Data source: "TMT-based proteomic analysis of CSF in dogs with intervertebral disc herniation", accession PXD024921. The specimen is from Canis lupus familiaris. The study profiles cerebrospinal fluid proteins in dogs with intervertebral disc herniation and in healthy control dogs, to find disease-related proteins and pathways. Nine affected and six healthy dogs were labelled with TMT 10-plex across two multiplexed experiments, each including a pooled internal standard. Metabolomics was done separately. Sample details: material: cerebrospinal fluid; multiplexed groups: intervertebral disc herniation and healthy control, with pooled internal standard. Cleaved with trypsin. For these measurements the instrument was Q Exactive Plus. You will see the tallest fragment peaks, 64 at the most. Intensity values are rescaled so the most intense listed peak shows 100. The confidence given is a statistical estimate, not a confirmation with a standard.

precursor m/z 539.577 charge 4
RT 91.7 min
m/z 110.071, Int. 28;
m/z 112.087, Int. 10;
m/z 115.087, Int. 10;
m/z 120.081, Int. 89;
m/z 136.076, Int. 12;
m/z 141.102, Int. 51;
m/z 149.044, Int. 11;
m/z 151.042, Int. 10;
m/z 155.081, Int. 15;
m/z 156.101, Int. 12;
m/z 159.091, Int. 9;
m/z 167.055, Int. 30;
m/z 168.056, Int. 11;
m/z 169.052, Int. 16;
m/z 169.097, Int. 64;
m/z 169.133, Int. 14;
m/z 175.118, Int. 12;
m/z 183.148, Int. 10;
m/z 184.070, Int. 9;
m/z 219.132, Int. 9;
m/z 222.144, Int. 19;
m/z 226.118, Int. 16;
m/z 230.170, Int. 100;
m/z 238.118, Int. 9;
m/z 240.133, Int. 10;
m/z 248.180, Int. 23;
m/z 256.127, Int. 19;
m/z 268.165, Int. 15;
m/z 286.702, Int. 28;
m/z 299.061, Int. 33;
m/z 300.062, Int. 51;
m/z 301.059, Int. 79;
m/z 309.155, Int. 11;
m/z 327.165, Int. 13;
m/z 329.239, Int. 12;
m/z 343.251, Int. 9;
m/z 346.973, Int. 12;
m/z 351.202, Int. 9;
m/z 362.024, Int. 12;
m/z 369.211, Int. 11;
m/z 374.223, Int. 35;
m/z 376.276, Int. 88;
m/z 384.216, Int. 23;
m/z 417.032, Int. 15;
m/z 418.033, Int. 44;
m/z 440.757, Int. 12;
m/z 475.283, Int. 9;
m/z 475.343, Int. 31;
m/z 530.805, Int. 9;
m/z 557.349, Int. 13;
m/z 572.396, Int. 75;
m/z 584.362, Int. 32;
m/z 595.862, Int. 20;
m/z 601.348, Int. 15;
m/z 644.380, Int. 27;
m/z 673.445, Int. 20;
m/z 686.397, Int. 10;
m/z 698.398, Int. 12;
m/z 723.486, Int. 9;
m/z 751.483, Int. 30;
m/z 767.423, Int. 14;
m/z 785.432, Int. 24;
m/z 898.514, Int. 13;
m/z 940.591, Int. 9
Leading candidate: [TMT6plex]-GSPINSLFVAPAVTPVK[TMT6plex] [very high]
PTMs: a TMT 6/10/11-plex tag on the N-terminus and a TMT 6/10/11-plex tag on K17 | Formula: C95[13C]8H169N21[15N]2O26 | Explained intensity: 40% | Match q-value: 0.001 | Protein's organism: Canis lupus | Order not fixed by the main ion series: G1-S2, P3-I4, F8-A10, P11-V13
Assigned peaks: 376.276 y1, 475.343 y2, 572.396 y3, 286.702 y3^2, 673.445 y4, 940.591 y7, 374.223 b2, 584.362 b4, 698.398 b5, 785.432 b6, 898.514 b7, 767.423 b6-H2O, 240.133 int. APA, 268.165 int. VAP, 369.211 int. PAVT, 120.081 immonium F, 230.170 cleaved tag